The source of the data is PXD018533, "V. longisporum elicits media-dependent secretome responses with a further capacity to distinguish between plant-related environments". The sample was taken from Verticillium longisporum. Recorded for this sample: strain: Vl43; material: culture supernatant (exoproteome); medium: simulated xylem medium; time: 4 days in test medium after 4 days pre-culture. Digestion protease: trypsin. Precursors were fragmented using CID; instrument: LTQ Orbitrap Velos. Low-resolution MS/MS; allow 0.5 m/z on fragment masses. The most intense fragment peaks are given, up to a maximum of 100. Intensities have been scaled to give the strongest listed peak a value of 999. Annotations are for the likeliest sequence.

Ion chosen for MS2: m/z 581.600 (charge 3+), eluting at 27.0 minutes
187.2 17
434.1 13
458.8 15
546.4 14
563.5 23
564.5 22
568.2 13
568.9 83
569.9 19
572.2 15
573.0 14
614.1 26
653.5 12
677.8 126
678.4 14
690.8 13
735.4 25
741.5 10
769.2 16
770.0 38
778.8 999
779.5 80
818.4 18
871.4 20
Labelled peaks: 677.8 -> y12++, 735.4 -> y13++, 778.8 -> y14++, 770.0 -> y14-H2O++
Interpretation: SVSDPSSSHYGQ(deam)YLSK
Reliability: moderate, 70%
Could also be: anything else - very weak, 30%